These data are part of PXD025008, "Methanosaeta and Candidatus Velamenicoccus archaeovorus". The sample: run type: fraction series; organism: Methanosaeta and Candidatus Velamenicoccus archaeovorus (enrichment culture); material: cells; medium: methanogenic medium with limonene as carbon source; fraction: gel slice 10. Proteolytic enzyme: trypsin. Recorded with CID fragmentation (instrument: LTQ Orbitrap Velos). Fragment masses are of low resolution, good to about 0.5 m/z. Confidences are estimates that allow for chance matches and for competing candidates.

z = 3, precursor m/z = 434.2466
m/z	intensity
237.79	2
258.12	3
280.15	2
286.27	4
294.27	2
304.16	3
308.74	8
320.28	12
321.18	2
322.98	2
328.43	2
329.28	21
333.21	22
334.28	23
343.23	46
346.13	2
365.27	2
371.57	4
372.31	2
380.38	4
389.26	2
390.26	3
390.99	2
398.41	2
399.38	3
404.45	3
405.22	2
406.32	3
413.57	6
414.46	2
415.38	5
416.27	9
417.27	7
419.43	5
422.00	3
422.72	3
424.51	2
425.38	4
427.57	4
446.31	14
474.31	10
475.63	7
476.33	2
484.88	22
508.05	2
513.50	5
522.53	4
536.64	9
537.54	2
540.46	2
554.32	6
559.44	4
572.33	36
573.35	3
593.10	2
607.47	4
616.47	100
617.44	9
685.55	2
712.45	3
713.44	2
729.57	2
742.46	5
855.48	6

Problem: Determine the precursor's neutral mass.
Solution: 1299.718 Da, obtained as 3 × (m/z − 1.00728).

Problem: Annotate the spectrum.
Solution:
333.21  y3 +GEK
446.31  y4 +L
559.44  y5 +L
616.47  y6 +G
308.74  y6(2+)
365.27  y7(2+) +L
522.53  y10(2+) +VNT
258.12  b2 +AW
572.33  b5 +VNT
685.55  b6 +L
343.23  b6(2+)
742.46  b7 +G
855.48  b8 +L
484.88  b9(2+) +L
554.32  b5-H2O
334.28  b6-H2O(2+)
329.28  a3
573.35  b5+i
617.44  y6+i

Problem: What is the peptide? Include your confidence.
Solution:
#1 AWVNTLGLLGEK (high, 99%)

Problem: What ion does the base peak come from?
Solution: That peak, m/z 616.47, is y6: the last 6 residues (GLLGEK), charge 1+.

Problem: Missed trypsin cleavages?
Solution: No missed cleavages.